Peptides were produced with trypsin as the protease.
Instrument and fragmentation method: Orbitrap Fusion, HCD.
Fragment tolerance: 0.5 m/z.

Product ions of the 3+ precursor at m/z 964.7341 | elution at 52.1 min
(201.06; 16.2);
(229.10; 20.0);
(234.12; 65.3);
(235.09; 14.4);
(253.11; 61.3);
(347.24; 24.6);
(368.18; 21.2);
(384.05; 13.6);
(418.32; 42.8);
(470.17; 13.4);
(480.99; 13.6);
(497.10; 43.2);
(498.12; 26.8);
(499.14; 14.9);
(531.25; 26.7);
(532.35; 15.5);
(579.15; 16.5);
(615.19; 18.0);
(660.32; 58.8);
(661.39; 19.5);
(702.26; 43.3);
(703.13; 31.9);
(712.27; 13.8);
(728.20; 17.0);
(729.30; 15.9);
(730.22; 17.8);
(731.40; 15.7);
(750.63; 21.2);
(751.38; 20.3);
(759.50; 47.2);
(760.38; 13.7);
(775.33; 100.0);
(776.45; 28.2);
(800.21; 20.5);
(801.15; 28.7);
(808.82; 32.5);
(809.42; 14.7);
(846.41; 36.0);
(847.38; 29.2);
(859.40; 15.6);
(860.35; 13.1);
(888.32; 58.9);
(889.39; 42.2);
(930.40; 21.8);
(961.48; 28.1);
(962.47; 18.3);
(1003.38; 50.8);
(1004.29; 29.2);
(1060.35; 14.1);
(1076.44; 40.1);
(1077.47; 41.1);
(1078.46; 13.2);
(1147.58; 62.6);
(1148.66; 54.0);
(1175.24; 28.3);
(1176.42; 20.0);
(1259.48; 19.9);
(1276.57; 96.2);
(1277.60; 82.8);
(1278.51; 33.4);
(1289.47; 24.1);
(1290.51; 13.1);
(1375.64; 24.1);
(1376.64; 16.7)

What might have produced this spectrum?
DHDEYDLDGDNNNVEADDGEELAISK [99%]

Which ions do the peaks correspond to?
234.12 y(2), 347.24 y(3), 418.32 y(4), 531.25 y(5), 660.32 y(6), 846.41 y(8), 961.48 y(9), 1076.44 y(10), 1147.58 y(11), 1276.57 y(12), 1375.64 y(13), 859.40 y(16)²⁺, 253.11 b(2), 368.18 b(3), 497.10 b(4), 775.33 b(6), 888.32 b(7), 1003.38 b(8), 1060.35 b(9), 1289.47 b(11), 702.26 b(12)²⁺, 759.50 b(13)²⁺, 808.82 b(14)²⁺, 1259.48 y(12)-NH3, 661.39 y(6) M+1, 776.45 b(6) M+1, 889.39 b(7) M+1, 962.47 y(9) M+1, 1004.29 b(8) M+1, 1148.66 y(11) M+1, 1277.60 y(12) M+1, 1290.51 b(11) M+1, 1376.64 y(13) M+1

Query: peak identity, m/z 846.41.
Ion: y(8). m/z: 846.41. Corresponds to the last 8 residues (GEELAISK), charge 1+.